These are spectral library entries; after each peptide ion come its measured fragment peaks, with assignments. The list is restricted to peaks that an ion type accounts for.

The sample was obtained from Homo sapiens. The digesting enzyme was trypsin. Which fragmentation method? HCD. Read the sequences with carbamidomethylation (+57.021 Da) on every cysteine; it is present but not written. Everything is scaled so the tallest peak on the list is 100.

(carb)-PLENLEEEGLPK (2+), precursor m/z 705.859
  (113.071,50) a1
  (129.102,20) y1-H2O
  (141.066,100) b1
  (147.113,6) y1
  (226.155,55) a2
  (243.134,5) int. LE
  (244.165,92) y2
  (254.149,84) b2
  (383.193,45) b3
  (414.271,22) y4
  (497.236,12) b4
  (543.315,8) y5
  (610.320,30) b5
  (672.356,20) y6
  (801.396,37) y7
  (914.479,8) y8
  (1011.500,49) y9-NH3
  (1028.529,64) y9
  (1157.564,40) y10
  (1270.644,7) y11
Confidence in the match: 0.99

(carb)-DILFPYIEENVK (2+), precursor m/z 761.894
  (102.055,5) immonium E
  (120.081,10) immonium F
  (129.102,1) y1-H2O
  (130.086,2) y1-NH3
  (131.045,1) a1
  (136.075,1) immonium Y
  (147.113,7) y1
  (199.181,11) int. IL-CO
  (227.175,34) int. IL
  (244.129,9) a2
  (272.124,100) b2
  (357.212,9) a3
  (374.207,1) int. PYI
  (385.208,61) b3
  (408.193,1) int. FPY
  (489.266,6) y4
  (496.259,9) y8^2
  (503.252,2) int. PYIE
  (532.277,2) b4
  (569.792,6) y9^2
  (618.307,5) y5
  (632.294,2) int. PYIEE
  (731.391,7) y6
  (746.333,2) int. PYIEEN
  (894.452,6) y7
  (991.508,78) y8
  (1138.577,26) y9
  (1251.660,5) y10
Confidence in the match: 0.99

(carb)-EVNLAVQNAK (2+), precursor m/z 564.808
  (101.071,4) immonium Q
  (102.055,23) immonium E
  (129.102,34) y1-H2O
  (130.086,11) y1-NH3
  (145.061,28) a1
  (147.113,29) y1
  (173.056,100) b1
  (185.127,6) int. LA
  (186.087,21) int. NA
  (200.139,7) y2-H2O
  (201.123,6) y2-NH3
  (214.118,19) int. VN
  (218.150,3) y2
  (228.134,12) int. NL
  (244.129,4) a2
  (272.124,21) b2
  (299.171,6) int. NLA
  (315.166,3) y3-NH3
  (327.202,9) int. VNL
  (332.194,12) y3
  (369.140,6) b3-NH3
  (386.167,25) b3
  (442.239,6) y4-H2O
  (443.224,7) y4-NH3
  (460.250,16) y4
  (499.251,12) b4
  (559.320,35) y5
  (570.288,6) b5
  (630.357,63) y6
  (651.350,6) b6-H2O
  (743.441,22) y7
  (840.458,7) y8-NH3
  (857.484,36) y8
  (939.527,7) y9-NH3
  (956.553,13) y9
Confidence in the match: 0.90